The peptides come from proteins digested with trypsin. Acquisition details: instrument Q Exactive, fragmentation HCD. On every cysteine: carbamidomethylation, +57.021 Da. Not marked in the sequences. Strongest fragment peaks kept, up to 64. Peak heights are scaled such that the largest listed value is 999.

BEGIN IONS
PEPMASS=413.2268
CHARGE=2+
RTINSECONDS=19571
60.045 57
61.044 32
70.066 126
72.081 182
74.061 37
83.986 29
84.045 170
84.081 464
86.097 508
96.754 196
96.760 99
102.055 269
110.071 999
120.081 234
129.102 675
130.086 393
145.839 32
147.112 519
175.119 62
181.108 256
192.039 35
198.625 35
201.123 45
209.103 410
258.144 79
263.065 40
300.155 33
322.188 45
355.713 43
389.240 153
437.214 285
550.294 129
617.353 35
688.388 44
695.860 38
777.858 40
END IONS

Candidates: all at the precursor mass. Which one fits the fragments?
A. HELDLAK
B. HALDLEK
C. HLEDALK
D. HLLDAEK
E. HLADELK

B fits best. Ion matches (b and y): 2 for A, 8 for B, 2 for C, 3 for D and 5 for E.

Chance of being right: 0.99
Explained peaks: imm(E-H2O) at 84.045, imm(K-NH3) at 84.081, imm(L/I) at 86.097, imm(E) at 102.055, imm(H) at 110.071, y(1)-H2O at 129.102, y(1)-NH3 at 130.086, y(1) at 147.112, a(2) at 181.108, b(2) at 209.103, y(2)-H2O at 258.144, int. ALD at 300.155, b(3) at 322.188, y(3) at 389.240, b(4) at 437.214, b(5) at 550.294, y(5) at 617.353, y(6) at 688.388